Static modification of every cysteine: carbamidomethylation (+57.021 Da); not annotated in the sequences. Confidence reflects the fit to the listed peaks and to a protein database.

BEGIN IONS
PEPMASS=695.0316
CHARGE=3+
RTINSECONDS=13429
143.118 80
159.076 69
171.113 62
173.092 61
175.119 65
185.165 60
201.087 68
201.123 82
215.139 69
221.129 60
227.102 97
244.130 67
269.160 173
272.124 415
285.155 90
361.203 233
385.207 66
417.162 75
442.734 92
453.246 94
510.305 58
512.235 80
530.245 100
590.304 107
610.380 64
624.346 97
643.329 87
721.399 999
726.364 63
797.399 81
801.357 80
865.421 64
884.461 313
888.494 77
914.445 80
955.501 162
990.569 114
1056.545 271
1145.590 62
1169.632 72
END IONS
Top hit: GDVLSAEELLTAYPNLQHL
Estimated probability: 0.99
Modifications: none; Theoretical neutral mass: 2082.0633 Da; Share of listed intensity explained: 74%; Bonds covered: 11 of 18; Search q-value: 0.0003; Precursor neutral mass: 2082.073 Da
Explained peaks: y(2) at 269.16, y(4) at 510.31, y(5) at 624.35, y(6) at 721.40, y(6)^2 at 361.20, y(7) at 884.46, y(7)^2 at 442.73, y(8) at 955.50, y(9) at 1056.55, y(10) at 1169.63, b(3) at 272.12, b(4) at 385.21, b(8) at 801.36, b(9) at 914.45, a(3) at 244.13, int(SA) at 159.08, int(TA) at 173.09, int(AE) at 201.09, int(LS) at 201.12, int(LT) at 215.14, int(SAEE) at 417.16, int(PNLQ) at 453.25, int(PNLQH) at 590.30

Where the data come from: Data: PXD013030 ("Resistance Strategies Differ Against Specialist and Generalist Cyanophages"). Sample conditions: organism: Synechococcus; treatment: cyanophage infection. For digestion, trypsin was used. The peptide ions were fragmented by HCD; the mass spectrometer was Q Exactive.